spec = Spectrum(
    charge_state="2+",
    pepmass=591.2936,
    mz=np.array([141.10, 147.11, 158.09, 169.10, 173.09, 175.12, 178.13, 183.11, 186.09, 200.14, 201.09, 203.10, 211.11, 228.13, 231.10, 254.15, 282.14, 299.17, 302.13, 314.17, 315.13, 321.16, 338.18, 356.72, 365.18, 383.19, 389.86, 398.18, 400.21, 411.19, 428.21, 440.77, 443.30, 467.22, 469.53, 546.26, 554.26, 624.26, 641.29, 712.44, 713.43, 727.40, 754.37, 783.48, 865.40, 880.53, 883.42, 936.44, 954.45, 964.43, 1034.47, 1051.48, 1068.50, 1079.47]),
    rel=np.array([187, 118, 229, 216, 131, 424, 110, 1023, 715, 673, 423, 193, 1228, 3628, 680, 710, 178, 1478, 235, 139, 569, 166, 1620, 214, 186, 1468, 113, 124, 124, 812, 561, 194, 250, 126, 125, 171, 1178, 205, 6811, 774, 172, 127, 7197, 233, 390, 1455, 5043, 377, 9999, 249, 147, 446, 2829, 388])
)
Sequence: LNAELSSEYR
Confidence: 99%
Alternative assignments: none
Modified residues: none; Chemical formula: C50H80N14O19; Calculated monoisotopic mass: 1180.5724 Da; Error: +0.2 ppm; Bonds covered: 9 of 9; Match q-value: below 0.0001; Source protein: Uncharacterized protein LOC113503474 (LOC113503474, A0A7E5WKQ1); Protein's organism: Trichoplusia ni; Residues the ladder does not order: none
Explained peaks: 175.12 [y1], 338.18 [y2], 467.22 [y3], 554.26 [y4], 641.29 [y5], 754.37 [y6], 883.42 [y7], 954.45 [y8], 1068.50 [y9], 228.13 [b2], 299.17 [b3], 428.21 [b4], 158.09 [y1-NH3], 321.16 [y2-NH3], 624.26 [y5-NH3], 865.40 [y7-H2O], 936.44 [y8-H2O], 1051.48 [y9-NH3], 211.11 [b2-NH3], 282.14 [b3-NH3], 411.19 [b4-NH3], 200.14 [a2], 173.09 [internal AE-CO], 186.09 [internal NA], 201.09 [internal AE], 314.17 [internal AEL], 315.13 [internal NAE]

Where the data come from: The study covers Spodoptera frugiperda and Trichoplusia ni. Sample conditions: strain: High Five; material: cells; extract: tryptic peptides, high pH reversed-phase prefractionated; method: MaxQuant Andromeda peak list, HCD FTMS. Proteins were cut into peptides with trypsin. Peaks come from MaxQuant's processed lists, in which most multiply charged fragments are given as 1+.